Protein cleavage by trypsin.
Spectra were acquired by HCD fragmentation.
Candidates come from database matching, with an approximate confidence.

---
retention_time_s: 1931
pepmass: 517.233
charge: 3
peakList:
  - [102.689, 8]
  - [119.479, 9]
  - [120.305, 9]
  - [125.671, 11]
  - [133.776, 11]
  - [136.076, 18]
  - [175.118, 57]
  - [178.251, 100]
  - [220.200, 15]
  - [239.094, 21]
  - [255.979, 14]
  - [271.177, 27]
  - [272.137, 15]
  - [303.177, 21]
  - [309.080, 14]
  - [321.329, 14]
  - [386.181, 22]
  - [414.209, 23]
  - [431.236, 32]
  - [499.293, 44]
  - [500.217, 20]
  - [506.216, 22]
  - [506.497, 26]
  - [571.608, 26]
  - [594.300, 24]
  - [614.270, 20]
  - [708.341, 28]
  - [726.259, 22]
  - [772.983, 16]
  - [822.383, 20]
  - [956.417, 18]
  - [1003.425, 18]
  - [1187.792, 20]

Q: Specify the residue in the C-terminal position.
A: Arginine, R.

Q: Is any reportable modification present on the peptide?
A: No modification to report.

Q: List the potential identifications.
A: RDNNNNNNYQQR
Certainty: 99%

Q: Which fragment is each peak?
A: {"136.08": "imm(Y)", "175.12": "y1", "272.14": "b2", "303.18": "y2", "386.18": "b3", "414.21": "y3-NH3", "431.24": "y3", "500.22": "b4", "594.30": "y4", "614.27": "b5", "708.34": "y5", "822.38": "y6"}

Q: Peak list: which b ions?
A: b2, b3, b4 and b5.

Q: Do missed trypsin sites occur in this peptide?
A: The sequence shows 1: after R1.